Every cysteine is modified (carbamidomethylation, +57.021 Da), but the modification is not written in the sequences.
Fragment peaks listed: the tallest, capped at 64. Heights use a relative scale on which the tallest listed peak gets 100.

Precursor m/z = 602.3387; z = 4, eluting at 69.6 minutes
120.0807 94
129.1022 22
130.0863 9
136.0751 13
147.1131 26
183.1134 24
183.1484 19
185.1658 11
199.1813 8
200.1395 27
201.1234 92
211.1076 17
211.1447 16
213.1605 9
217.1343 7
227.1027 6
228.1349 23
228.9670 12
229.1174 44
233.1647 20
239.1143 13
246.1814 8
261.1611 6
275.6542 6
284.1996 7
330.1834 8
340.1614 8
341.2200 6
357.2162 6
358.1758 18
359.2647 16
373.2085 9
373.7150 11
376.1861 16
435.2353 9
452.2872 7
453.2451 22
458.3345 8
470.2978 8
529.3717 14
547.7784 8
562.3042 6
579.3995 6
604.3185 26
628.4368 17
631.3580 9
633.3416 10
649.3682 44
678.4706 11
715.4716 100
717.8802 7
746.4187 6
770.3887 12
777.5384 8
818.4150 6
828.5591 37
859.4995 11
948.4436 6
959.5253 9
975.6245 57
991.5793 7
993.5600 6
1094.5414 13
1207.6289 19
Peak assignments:
mz,ion
147.1131,y1
562.3042,y5
633.3416,y6
770.3887,y7
1094.5414,y11
547.7784,y11++
1207.6289,y12
604.3185,y12++
717.8802,y14++
239.1143,b2
340.1614,b3
453.2451,b4
275.6542,b5++
649.3682,b6
746.4187,b7
373.7150,b7++
859.4995,b8
129.1022,y1-H2O
130.0863,y1-NH3
435.2353,b4-H2O
631.3580,b6-H2O
228.1349,internal GGL
341.2200,internal LLN
Hits:
1. THTLPVPLLNILN[Ammonia-loss]GGLHAGNMLK (confidence 70%)
Precursor neutral mass: 2405.326 Da

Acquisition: The protease here was trypsin. Acquired on Orbitrap Exploris 480 with HCD.